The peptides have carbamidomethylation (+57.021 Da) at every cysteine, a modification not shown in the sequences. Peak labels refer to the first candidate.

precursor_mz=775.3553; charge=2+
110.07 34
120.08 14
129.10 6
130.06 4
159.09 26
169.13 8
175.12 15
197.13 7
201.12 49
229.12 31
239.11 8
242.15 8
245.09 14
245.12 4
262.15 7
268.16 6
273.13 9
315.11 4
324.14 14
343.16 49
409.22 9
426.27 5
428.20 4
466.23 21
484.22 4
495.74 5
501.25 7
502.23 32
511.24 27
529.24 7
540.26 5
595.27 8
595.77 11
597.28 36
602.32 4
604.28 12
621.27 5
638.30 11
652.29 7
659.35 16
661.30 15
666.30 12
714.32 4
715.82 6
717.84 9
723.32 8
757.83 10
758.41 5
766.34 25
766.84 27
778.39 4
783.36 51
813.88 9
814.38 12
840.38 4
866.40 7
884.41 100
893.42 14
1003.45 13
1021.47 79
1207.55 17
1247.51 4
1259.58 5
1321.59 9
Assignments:
  175.12 y1
  262.15 y2
  409.22 y3
  540.26 y4
  597.28 y5
  783.36 y6
  884.41 y7
  1021.47 y8
  511.24 y8^2
  1207.55 y9
  604.28 y9^2
  1321.59 y10
  661.30 y10^2
  717.84 y11^2
  229.12 b2
  343.16 b3
  529.24 b4
  666.30 b5
  245.12 y2-NH3
  866.40 y7-H2O
  1003.45 y8-H2O
  502.23 y8-H2O^2
  595.27 y9-H2O^2
  595.77 y9-NH3^2
  652.29 y10-H2O^2
  201.12 a2
  501.25 a4
  638.30 a5
  766.34 precursor-H2O^2
  766.84 precursor-NH3^2
  239.11 int. HT
  324.14 int. WH
  110.07 immonium H
  120.08 immonium F
  159.09 immonium W
Assignment: DLNWHTWGMFSR
Conf.: very high
Next best: none
Calculated monoisotopic mass: 1548.6932 Da | Share of listed intensity explained: 78% | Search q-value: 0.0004 | Protein match: Maltase-glucoamylase (MGAM, A0A3Q2LDB5) | Protein positions: 1173-1184 | Organism: Equus caballus | Neutral mass: 1548.696 Da
Further peaks fit a co-eluting peptide: AAVLALWDKVNEEEVGGEALGR [z=3] - b3 242.15, b5 426.27, y6 602.32, y7 659.35, y8 758.41, y12 1259.58

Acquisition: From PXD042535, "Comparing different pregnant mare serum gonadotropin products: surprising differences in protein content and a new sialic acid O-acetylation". Sampled organism(s): Equus caballus. The sample: material: pregnant mare serum gonadotropin product; product: company D. Protein cleavage by trypsin. Data were collected on Q Exactive.